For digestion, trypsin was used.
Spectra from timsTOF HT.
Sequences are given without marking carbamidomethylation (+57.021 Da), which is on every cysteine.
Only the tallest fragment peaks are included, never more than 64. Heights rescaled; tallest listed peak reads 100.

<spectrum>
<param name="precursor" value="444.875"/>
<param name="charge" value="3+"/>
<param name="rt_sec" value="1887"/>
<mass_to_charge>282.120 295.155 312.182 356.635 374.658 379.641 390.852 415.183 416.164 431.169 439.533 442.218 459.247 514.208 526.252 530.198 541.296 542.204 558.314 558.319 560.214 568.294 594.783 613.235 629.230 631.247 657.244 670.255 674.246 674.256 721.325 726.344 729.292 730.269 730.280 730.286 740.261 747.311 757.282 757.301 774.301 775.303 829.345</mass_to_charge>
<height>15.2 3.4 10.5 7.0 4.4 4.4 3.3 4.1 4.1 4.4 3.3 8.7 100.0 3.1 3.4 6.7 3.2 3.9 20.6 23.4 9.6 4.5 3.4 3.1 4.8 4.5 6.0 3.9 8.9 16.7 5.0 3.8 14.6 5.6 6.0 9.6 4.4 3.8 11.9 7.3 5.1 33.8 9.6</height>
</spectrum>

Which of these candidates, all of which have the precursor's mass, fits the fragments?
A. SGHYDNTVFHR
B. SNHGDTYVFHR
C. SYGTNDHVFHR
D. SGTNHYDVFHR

Answer A: SGHYDNTVFHR. For the b and y ions, the match counts are 9 for A, 4 for B, 4 for C and 5 for D.

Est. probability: 99%
Interpreted peaks: 459.25 [y3]; 775.30 [b7]; 558.31 [y4]; 674.26 [b6]; 282.12 [b3]; 312.18 [y2]; 560.21 [b5]; 442.22 [y3-NH3]; 530.20 [int HYDN]; 379.64 [b7-NH3++]; 542.20 [b5-H2O]; 747.31 [a7]; 295.16 [y2-NH3]; 594.78 [y9++]; 526.25 [y8++]; 541.30 [y4-NH3]